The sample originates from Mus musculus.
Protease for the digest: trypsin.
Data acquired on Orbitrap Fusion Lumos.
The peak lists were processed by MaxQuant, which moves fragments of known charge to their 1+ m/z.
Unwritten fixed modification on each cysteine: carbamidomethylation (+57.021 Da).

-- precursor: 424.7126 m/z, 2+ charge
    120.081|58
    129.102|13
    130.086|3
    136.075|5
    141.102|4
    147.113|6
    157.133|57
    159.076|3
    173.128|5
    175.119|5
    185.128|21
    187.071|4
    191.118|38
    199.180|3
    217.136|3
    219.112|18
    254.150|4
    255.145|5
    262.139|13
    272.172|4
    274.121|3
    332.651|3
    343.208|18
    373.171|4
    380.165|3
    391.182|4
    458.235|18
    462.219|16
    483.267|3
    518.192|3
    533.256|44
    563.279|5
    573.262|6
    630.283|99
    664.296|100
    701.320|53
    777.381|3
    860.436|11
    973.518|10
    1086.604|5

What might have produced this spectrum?
ALMAAEDK
Certainty: 0.99
Alternatives: nothing close

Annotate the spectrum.
664.296 is y(6) | 157.133 is a(2) | 533.256 is y(5) | 185.128 is b(2) | 462.219 is y(4) | 262.139 is y(2) | 129.102 is y(1)-H2O | 147.113 is y(1) | 373.171 is y(3)-H2O | 391.182 is y(3) | 130.086 is y(1)-NH3 | 777.381 is y(7) | 274.121 is internal MAA | 332.651 is y(6)²⁺

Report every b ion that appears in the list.
b2.